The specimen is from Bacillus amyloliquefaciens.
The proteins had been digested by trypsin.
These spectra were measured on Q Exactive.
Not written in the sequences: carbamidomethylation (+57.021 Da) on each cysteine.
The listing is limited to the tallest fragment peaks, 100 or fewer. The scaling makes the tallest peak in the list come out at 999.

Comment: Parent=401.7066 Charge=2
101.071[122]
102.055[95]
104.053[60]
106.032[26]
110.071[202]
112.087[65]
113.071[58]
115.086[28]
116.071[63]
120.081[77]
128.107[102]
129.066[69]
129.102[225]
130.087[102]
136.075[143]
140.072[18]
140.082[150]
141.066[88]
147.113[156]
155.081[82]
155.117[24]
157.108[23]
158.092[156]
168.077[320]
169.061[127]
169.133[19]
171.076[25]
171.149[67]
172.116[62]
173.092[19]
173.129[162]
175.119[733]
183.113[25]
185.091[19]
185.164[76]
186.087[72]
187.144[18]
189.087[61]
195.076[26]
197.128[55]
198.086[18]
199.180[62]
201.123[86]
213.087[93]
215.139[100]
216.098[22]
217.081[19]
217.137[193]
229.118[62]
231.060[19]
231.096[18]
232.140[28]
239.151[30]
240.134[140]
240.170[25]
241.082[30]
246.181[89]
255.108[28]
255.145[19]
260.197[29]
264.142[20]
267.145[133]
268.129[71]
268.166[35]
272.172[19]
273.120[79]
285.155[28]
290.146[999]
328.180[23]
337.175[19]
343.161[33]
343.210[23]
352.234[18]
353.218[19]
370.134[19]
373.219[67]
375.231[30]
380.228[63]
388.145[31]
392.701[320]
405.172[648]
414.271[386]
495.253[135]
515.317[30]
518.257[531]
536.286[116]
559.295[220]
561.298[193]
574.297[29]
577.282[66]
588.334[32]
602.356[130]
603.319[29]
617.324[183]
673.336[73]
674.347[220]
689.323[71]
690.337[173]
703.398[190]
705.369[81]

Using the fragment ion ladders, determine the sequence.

Since the precursor at m/z 401.7066 has charge 2+, its neutral mass is 801.399 Da.

y series, read from the C-terminus, beginning at water plus a proton (19.018):
y1 175.119: +156.101 = R
y2 290.146: +115.027 = D
y3 405.172: +115.026 = D
y4 518.257: +113.085 = L/I
y5 617.324: +99.067 = V
y6 674.347: +57.023 = G
Remainder from the last y ion to MH+: 128.06 = Q

Starting from a proton (1.007), the b series reads from the N-terminus:
b2 186.087: +185.080 = possibly A + N, or G + Q (order not shown)
b3 285.155: +99.068 = V

The matching sequence is QGVIDDR, which has a calculated mass of 801.398 Da. The masses do not tell L from I, so that choice is not read from the ladders.

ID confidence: 0.99
Ion assignments:
101.071	a1
112.087	imm. R-NH3
157.108	y1-H2O
158.092	a2
168.077	b2-H2O
169.061	b2-NH3
175.119	y1
186.087	b2
201.123	int ID-CO
229.118	int ID
231.060	int DD
267.145	b3-H2O
268.129	b3-NH3
273.120	y2-NH3
285.155	b3
290.146	y2
380.228	b4-H2O
388.145	y3-NH3
392.701	parent-H2O++
405.172	y3
495.253	b5-H2O
518.257	y4
617.324	y5
674.347	y6